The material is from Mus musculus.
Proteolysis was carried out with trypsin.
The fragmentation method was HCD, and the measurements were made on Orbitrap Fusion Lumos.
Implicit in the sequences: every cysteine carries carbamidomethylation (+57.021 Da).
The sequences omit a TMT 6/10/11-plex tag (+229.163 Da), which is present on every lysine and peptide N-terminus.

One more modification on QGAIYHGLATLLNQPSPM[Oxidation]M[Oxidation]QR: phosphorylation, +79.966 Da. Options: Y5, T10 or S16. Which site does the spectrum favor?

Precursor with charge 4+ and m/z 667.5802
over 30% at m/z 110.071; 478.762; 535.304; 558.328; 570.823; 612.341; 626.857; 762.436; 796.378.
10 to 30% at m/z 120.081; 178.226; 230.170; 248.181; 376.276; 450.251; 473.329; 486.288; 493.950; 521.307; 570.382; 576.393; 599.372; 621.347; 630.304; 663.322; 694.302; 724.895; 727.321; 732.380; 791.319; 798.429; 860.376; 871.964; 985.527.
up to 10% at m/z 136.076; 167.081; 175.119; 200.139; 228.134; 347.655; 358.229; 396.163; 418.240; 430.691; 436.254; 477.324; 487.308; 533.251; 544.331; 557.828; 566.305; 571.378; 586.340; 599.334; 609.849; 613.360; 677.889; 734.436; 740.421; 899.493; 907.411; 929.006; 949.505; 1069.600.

Putting the modification on S16 matches b(10)^2 at 621.347, b(11)^2 at 677.889 and b(12)^2 at 734.436; putting it on T10 does not. It is S16, and not Y5, that fits b(7)^2 at 478.762, b(9)^2 at 570.823 and b(5) at 762.436. S16 carries the modification: QGAIYHGLATLLNQPS[Phospho]PM[Oxidation]M[Oxidation]QR.

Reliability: 0.99
Fragment assignments: 110.07 Imm-H, 136.08 Imm-Y, 175.12 y(1), 200.14 LN-28 internal, 228.13 LN internal, 230.17 tag ion, 347.66 y(5)^2, 358.23 b(1), 430.69 y(7)-98^2, 450.25 b(6)^2, 478.76 b(7)^2, 486.29 b(3), 533.25 y(4)-64, 535.30 b(8)^2, 570.82 b(9)^2, 571.38 a(4), 599.37 b(4), 612.34 b(10)-18^2, 621.35 b(10)^2, 630.30 y(5)-64, 663.32 prec-17^4, 677.89 b(11)^2, 694.30 y(5), 734.44 b(12)^2, 762.44 b(5), 860.38 y(7)-98, 899.49 b(6), 1069.60 b(8)